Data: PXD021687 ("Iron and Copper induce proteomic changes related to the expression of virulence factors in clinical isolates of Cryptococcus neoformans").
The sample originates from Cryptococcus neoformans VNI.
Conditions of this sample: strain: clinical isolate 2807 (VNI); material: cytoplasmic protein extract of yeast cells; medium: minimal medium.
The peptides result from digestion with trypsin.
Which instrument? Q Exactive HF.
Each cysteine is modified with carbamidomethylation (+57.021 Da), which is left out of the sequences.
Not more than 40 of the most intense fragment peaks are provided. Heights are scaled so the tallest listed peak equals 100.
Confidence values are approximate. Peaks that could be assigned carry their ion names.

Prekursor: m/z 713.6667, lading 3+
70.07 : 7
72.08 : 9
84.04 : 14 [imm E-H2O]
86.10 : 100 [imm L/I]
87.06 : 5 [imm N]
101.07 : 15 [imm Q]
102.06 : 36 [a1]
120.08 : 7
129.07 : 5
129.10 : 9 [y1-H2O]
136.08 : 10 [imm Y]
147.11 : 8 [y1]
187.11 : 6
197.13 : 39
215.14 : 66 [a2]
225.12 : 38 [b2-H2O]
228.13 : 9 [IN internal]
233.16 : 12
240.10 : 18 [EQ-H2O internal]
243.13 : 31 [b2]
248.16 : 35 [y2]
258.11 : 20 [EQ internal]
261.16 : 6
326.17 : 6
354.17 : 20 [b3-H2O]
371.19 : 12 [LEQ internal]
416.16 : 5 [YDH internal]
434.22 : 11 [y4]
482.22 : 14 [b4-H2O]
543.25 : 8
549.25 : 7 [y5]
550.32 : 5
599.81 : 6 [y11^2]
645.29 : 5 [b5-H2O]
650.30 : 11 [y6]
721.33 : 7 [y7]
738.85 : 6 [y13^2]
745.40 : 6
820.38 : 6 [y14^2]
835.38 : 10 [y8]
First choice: ELEQYYDHIINATDADTK
Confidence in the match: 99%
Elemental formula: C93H139N23O35 | Mass error: -1.0 ppm | Matched intensity: 82% | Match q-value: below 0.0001 | Source protein: HHE domain-containing protein (CNAG_00315, J9VIQ1) | Location: 56-73 | Species: Cryptococcus neoformans | Observed mass: 2137.978 Da